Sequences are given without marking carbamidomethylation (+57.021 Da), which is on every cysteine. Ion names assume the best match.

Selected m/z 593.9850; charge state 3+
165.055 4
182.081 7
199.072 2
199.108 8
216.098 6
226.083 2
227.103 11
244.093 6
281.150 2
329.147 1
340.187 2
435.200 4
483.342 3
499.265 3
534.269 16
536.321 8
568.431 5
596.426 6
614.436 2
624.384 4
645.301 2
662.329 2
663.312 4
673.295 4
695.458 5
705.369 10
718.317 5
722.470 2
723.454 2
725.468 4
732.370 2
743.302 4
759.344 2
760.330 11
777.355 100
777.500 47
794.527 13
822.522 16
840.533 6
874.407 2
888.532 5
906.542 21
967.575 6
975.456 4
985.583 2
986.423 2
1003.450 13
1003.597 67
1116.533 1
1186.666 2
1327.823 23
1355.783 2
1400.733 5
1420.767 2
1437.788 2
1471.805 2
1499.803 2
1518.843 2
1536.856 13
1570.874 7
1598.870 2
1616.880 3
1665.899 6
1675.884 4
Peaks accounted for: 182.081 y(1) +Y, 281.150 y(2) +V, 536.321 y(4) +RV, 777.500 y(6) +LK, 906.542 y(7) +E, 1003.597 y(8) +P, 1437.788 y(11) +RYD, 1536.856 y(12) +V, 1665.899 y(13) +E, 244.093 b(2) +NE, 499.265 b(4) +VR, 662.329 b(5) +Y, 777.355 b(6) +D, 874.407 b(7) +P, 1003.450 b(8) +E, 1116.533 b(9) +L, 1400.733 b(11) +KR, 1499.803 b(12) +V, 1598.870 b(13) +V, 888.532 y(7)-H2O, 985.583 y(8)-H2O, 1420.767 y(11)-NH3, 1518.843 y(12)-H2O, 226.083 b(2)-H2O, 645.301 b(5)-NH3, 759.344 b(6)-H2O, 760.330 b(6)-NH3, 986.423 b(8)-NH3, 216.098 a(2), 975.456 a(8), 1471.805 a(12), 1570.874 a(13), 199.108 internal PE-CO, 227.103 internal PE, 340.187 internal PEL, 435.200 internal RYD, 483.342 internal KRVV, 534.269 internal VRYD, 624.384 internal PELKR, 723.454 internal PELKRV
Sequence: NEVRYDPELKRVVY
Conf.: very strong
Not ruled out: none in contention
Calculated mass: 1778.9315 Da | Precursor mass error: +0.9 ppm | Matched intensity: 75% | Bonds covered: 13 of 13 | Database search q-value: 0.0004 | Protein: NADH dehydrogenase [ubiquinone] iron-sulfur protein 3, mitochondrial (nuo-2, Q86NC2) | Measured neutral mass: 1778.933 Da

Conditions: Species of origin: Caenorhabditis elegans. Sample conditions: strain: syp-4::ha(ie29); gfp::cosa-1(meIs8); genotype: HA-tagged SYP-4, GFP-tagged COSA-1; material: meiotic nuclei from germline; time: young adult (48 hours after L1); medium: peptone-enriched nematode growth medium with E. coli OP50; treatment: bait: anti-HA antibody (SYP-4::HA); extract: anti-HA immunoprecipitation, in-gel digestion. Proteolytic enzyme: chymotrypsin.